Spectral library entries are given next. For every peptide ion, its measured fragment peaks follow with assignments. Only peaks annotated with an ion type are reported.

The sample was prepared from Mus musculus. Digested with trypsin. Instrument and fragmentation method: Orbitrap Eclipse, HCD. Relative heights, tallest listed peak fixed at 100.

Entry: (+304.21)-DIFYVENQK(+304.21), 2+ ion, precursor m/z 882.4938
136.08 6 immonium Y
305.21 23 intact tag
311.14 3 int. FY
420.24 100 b1
424.22 4 int. IFY
451.32 39 y1
505.33 15 a2
533.33 48 b2
561.37 4 y2-H2O
562.35 8 y2-NH3
579.38 20 y2
652.40 16 a3
676.40 5 y3-NH3
680.39 77 b3
693.42 39 y3
804.45 7 y4-H2O
805.44 5 y4-NH3
815.46 31 a4
822.46 42 y4
843.46 91 b4
873.49 3 p-H2O^2
873.98 7 p-NH3^2
904.51 3 y5-NH3
914.53 9 a5
921.53 26 y5
942.53 50 b5
1043.57 4 a6
1067.57 3 y6-NH3
1071.57 36 b6
1084.60 22 y6
1185.61 20 b7
1214.64 3 y7-NH3
1231.66 15 y7
1285.67 3 a8
1313.67 12 b8
1344.75 10 y8
Posterior probability: 0.99

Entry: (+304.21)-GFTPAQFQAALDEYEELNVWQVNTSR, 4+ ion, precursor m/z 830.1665
120.08 24 immonium F
136.08 13 immonium Y
141.10 4 int. PA-CO
159.09 12 immonium W
169.10 8 int. PA
175.12 7 y1
200.10 4 int. AQ
228.13 5 int. LN
229.12 5 int. LD
245.08 8 int. DE
259.09 5 int. EE
262.15 6 y2
265.12 5 int. EY-CO
276.13 15 int. QF
293.11 8 int. EY
297.16 23 int. PAQ
300.16 4 int. ALD
315.15 8 int. WQ
347.17 6 int. AQF
358.16 4 int. LDE
362.24 9 b1
363.20 6 y3
422.16 6 int. EYE
460.22 5 y4-NH3
477.24 18 y4
481.31 8 a2
509.30 28 b2
576.31 20 y5
582.36 11 a3
592.34 20 b3-H2O
610.35 100 b3
687.34 7 y6-NH3
704.37 30 y6
750.45 8 a5
778.44 36 b5
873.42 5 y7-NH3
878.51 6 a6
890.45 61 y7
906.50 42 b6
989.52 16 y8
1053.57 9 b7
1086.53 5 y9-NH3
1103.56 24 y9
1181.63 4 b8
1216.64 9 y10
1252.67 4 b9
1345.69 8 y11
1474.73 6 y12
1637.79 4 y13
Posterior probability: 0.99

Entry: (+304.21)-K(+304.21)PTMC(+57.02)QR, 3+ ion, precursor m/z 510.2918
175.12 17 y1
305.21 9 intact tag
369.26 29 b1^2
446.18 7 y3-NH3
459.31 6 b3-H2O^2
468.31 16 b3^2
533.83 22 b4^2
594.25 7 y4
613.85 10 b5^2
695.30 4 y5
775.32 14 y6-NH3
792.35 100 y6
Posterior probability: 0.99

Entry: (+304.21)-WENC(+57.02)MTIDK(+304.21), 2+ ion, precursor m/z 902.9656
305.21 57 intact tag
451.32 100 y1
463.30 41 a1
491.29 59 b1
566.35 50 y2
592.34 9 a2
620.34 49 b2
679.43 28 y3
734.38 31 b3
780.48 43 y4
866.42 22 a4
894.41 47 b4
911.52 16 y5
997.46 13 a5
1025.45 40 b5
1071.55 14 y6
1108.49 18 b6-H2O
1126.50 55 b6
1185.59 22 y7
1221.57 15 b7-H2O
1239.58 23 b7
1314.63 27 y8
1354.61 65 b8
Posterior probability: 0.99

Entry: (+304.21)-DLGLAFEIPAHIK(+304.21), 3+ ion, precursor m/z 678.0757
110.07 37 immonium H
120.08 45 immonium F
169.10 3 int. PA
181.11 3 int. AH-CO
191.12 4 int. AF-CO
209.10 7 int. AH
219.11 6 int. AF
223.16 9 int. HI-CO
249.12 6 int. FE-CO
251.15 11 int. HI
277.12 6 int. FE
305.21 9 intact tag
306.16 24 int. PAH
351.23 26 y3^2
386.75 4 y4^2
419.24 5 int. IPAH
420.24 28 b1
435.28 11 y5^2
451.32 95 y1
491.82 4 y6^2
505.33 4 a2
533.33 12 b2
564.40 62 y2
590.35 46 b3
675.44 14 a4
701.46 26 y3
703.43 62 b4
772.50 9 y4
774.47 100 b5
869.55 42 y5
893.54 5 a6
921.54 24 b6
1050.58 43 b7
1163.66 9 b8
1164.66 10 b8 isotope
1331.74 3 b10
Posterior probability: 0.99